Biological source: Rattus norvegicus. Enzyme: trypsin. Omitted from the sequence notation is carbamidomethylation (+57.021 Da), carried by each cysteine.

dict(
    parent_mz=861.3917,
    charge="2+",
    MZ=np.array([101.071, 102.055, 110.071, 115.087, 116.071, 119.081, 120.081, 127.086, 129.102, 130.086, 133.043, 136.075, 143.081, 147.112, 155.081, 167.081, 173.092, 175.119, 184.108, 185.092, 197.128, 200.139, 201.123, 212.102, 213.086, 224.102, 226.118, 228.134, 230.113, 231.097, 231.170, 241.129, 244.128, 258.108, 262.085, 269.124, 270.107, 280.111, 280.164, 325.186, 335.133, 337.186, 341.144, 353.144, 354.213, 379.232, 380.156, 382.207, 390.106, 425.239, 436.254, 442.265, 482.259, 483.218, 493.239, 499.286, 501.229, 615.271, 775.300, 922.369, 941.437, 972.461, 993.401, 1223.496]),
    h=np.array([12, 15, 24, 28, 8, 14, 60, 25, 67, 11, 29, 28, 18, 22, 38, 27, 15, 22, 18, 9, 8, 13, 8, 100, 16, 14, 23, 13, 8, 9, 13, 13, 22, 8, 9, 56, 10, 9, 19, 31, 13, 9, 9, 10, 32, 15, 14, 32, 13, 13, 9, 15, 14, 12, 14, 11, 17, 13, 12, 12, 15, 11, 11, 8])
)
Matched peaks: 231.170 = y2 +LV, 442.265 = y4 +PN, 499.286 = y5 +G, 143.081 = b2 +AA, 258.108 = b3 +D, 501.229 = b5 +KD, 615.271 = b6 +N, 775.300 = b7 +C, 922.369 = b8 +F, 993.401 = b9 +A, 1223.496 = b11 +TE, 425.239 = y4-NH3, 482.259 = y5-NH3, 483.218 = b5-H2O, 115.087 = a2, 230.113 = a3, 269.124 = internal-GPN, 325.186 = internal-PNL, 382.207 = internal-GPNL, 390.106 = internal-DNC, 102.055 = imm(E), 120.081 = imm(F), 133.043 = imm(C(cam))
Peptide call: AADKDNCFATEGPNLV (high)
Chemical formula: C72H112N20O27S
Precursor mass error: -2.2 ppm
Cleavages seen: 10 of 15
Protein: Albumin (Alb, P02770)
Protein positions: 585-600
Species: Rattus norvegicus
Neutral mass: 1720.769 Da
Cleavage: one end was not made by the enzyme
Order taken from the database: K4-D5, T10-E11, P13-N14, L15-V16